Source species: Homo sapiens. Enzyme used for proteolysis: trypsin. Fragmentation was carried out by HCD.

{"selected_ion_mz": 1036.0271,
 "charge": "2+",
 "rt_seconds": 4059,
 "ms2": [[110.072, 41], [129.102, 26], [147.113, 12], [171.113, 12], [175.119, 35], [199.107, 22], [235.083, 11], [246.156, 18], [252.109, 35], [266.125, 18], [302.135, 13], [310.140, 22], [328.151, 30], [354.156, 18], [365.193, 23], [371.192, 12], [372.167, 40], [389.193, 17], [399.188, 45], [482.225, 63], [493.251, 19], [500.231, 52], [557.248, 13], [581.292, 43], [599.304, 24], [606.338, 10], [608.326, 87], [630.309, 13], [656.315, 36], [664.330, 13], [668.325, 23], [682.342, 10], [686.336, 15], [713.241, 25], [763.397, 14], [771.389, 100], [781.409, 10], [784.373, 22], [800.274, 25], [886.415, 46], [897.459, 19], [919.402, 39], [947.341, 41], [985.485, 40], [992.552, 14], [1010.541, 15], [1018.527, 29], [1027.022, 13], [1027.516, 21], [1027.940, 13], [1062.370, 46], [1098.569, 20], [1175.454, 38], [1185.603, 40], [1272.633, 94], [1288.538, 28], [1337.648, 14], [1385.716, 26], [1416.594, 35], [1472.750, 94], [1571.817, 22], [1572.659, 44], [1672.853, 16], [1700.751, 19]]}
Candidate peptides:
  PTEATVSLSSLVDYPHQAR, probability 0.99
PTMs: none; Share of listed intensity explained: 59%; Bonds covered: 15 of 18; Stretches of unproven order: P1-T2, P15-Q17
Fragment annotation:
- 110.072: imm H
- 171.113: a2
- 175.119: y1
- 199.107: b2
- 246.156: y2
- 266.125: int HQ
- 302.135: int TEA
- 310.140: b3-H2O
- 328.151: b3
- 371.192: a4
- 399.188: b4
- 482.225: b5-H2O
- 500.231: b5
- 581.292: b6-H2O
- 599.304: b6
- 608.326: y5
- 668.325: b7-H2O
- 686.336: b7
- 771.389: y6
- 781.409: b8-H2O
- 886.415: y7
- 985.485: y8
- 1027.022: precursor-H2O^2
- 1027.516: precursor-NH3^2
- 1098.569: y9
- 1185.603: y10
- 1272.633: y11
- 1385.716: y12
- 1472.750: y13
- 1571.817: y14
- 1672.853: y15
Probably co-isolated: NHLQLEGLFFTNGEHTSK, 2+, precursor 1036.51. Ions: y1 147.113, b2 252.109, b3 365.193, b4 493.251, b5 606.338, y12 1337.648